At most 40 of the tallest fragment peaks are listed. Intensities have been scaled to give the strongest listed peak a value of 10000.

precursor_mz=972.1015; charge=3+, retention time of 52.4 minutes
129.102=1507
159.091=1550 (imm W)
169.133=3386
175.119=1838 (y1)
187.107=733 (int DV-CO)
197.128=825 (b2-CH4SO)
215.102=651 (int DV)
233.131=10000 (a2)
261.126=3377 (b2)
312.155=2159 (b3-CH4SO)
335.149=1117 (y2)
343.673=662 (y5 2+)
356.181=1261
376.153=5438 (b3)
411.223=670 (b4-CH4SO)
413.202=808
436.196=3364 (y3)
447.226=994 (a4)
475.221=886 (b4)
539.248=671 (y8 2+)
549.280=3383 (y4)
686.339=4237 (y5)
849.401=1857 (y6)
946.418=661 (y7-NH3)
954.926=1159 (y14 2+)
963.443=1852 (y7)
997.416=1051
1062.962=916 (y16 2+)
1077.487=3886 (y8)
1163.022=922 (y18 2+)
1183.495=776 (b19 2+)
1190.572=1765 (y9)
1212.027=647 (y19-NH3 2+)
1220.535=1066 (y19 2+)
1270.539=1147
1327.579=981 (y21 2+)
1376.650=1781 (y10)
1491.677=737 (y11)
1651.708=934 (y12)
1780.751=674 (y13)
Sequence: M[+15.9949]IDVDSLTDKEC[+57.0215]DWLNNYHLTC[+57.0215]R, probability 99%
Theoretical neutral mass: 2913.2732 Da
Mass error: +3.3 ppm
Explained intensity: 87%
Taxon: Homo sapiens

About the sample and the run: Source organism: Homo sapiens. Sample details: clinical group: histologically normal; time: fetal; material: heart; extract: basic reversed-phase peptide fractionation; method: basic reversed-phase fractionation, LTQ Orbitrap Elite; fraction: 13. Protein digestion was performed with trypsin. The spectra were recorded with HCD fragmentation.